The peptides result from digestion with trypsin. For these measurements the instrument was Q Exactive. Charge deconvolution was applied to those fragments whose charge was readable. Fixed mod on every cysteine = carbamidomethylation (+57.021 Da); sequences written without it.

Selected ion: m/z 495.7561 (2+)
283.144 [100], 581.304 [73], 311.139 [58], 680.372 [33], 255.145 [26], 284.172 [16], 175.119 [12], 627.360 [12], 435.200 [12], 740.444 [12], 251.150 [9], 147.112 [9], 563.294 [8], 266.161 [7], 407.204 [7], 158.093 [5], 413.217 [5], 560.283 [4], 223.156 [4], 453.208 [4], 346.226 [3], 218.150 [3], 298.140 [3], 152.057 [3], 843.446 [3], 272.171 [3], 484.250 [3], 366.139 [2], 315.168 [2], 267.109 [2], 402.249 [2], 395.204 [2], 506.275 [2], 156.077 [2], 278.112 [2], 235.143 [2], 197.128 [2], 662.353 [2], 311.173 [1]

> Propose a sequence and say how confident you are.
- FYVPAEHK 99%

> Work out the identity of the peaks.
283.144 a(2)
581.304 y(5)
311.139 b(2)
680.372 y(6)
284.172 y(2)
435.200 int PAEH
147.112 y(1)
563.294 y(5)-H2O
266.161 y(2)-H2O
413.217 y(3)
560.283 b(5)-H2O
298.140 int PAE
843.446 y(7)
484.250 y(4)
267.109 int EH
395.204 y(3)-H2O
197.128 int VP
662.353 y(6)-H2O

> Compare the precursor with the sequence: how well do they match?
We calculate m/z 495.7558, so the error is +0.6 ppm.

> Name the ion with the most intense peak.
m/z 283.144 is labelled a(2), which refers to the first 2 residues (FY), charge 1+, minus CO.

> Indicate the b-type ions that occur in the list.
b2.

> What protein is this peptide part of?
Large ribosomal subunit protein uL30 (rpl-7, O01802), residues 77 to 84.